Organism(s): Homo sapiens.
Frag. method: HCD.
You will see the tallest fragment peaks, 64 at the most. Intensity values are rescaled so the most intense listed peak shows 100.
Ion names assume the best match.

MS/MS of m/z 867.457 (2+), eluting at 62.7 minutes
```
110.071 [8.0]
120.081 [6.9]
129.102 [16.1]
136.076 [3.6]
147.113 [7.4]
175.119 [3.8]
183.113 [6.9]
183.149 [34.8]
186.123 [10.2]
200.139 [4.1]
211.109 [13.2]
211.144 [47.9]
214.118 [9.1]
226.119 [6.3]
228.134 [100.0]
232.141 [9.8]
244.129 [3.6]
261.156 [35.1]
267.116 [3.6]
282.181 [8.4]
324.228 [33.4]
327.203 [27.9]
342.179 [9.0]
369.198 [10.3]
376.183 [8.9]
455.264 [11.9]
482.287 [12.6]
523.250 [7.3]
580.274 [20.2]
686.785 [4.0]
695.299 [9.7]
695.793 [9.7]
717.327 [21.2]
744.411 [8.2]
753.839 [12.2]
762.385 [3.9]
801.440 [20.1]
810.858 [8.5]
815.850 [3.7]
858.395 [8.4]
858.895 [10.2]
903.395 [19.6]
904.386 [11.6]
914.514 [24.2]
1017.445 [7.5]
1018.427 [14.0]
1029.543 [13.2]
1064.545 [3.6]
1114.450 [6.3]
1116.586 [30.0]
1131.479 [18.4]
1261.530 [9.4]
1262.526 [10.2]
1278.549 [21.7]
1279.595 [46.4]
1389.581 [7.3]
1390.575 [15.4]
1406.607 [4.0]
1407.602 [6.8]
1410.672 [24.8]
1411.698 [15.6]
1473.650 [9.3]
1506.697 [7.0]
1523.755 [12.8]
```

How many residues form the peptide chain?
It has 15 residues.

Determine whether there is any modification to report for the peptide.
Modifications to report: none.

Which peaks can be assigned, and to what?
175.12  y1+
232.14  y2+
369.20  y3+
482.29  y4+
744.41  y6+
801.44  y7+
914.51  y8+
1029.54  y9+
1116.59  y10+
1410.67  y12+
1523.76  y13+
762.39  y13++
211.14  b2+
324.23  b3+
455.26  b4+
183.15  a2+
110.07  immonium H
136.08  immonium Y

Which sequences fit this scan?
PLLMYSDLGYVIHGR [high]

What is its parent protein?
Ectonucleotide pyrophosphatase/phosphodiesterase family member 7 (ENPP7, Q6UWV6), residues 329 to 343.

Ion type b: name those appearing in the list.
b2, b3 and b4.

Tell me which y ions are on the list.
y1, y2, y3, y4, y6, y7, y8, y9, y10, y12 and y13.